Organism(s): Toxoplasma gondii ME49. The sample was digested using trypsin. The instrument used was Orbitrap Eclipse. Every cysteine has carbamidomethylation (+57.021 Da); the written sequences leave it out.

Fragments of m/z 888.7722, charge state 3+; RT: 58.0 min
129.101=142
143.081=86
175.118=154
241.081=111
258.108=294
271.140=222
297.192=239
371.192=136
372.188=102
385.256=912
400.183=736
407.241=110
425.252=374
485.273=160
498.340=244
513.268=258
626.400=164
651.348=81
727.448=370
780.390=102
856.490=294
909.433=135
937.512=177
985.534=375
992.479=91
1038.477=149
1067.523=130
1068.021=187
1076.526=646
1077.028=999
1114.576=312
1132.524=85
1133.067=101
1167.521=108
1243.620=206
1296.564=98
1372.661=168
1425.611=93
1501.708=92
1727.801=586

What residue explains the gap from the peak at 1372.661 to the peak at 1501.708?
It works out to 129.047, which fits glutamate (E) (residue mass 129.043).

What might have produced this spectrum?
  AAQEIPAKQPEEEEEEETQIPLR (99%)

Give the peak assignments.
175.12 = y1 | 385.26 = y3 | 498.34 = y4 | 626.40 = y5 | 727.45 = y6 | 856.49 = y7 | 985.53 = y8 | 1114.58 = y9 | 1243.62 = y10 | 1372.66 = y11 | 1501.71 = y12 | 1727.80 = y14 | 992.48 = y16++ | 1076.53 = y18++ | 1133.07 = y19++ | 143.08 = b2 | 271.14 = b3 | 400.18 = b4 | 513.27 = b5 | 937.51 = b9 | 1067.52 = y18-H2O++ | 1068.02 = y18-NH3++ | 372.19 = a4 | 485.27 = a5 | 258.11 = int(QE) | 297.19 = int(PAK) | 371.19 = int(QEI) | 425.25 = int(PAKQ) | 651.35 = int(PAKQPE) | 1077.03 = y18++ iso1

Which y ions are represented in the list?
y1, y3, y4, y5, y6, y7, y8, y9, y10, y11, y12, y14, y16, y18 and y19.

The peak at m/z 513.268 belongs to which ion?
Peak at m/z 513.268, assigned b5: the first 5 residues (AAQEI), charge 1+.

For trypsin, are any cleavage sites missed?
Missed cleavage count: 1; located after K8.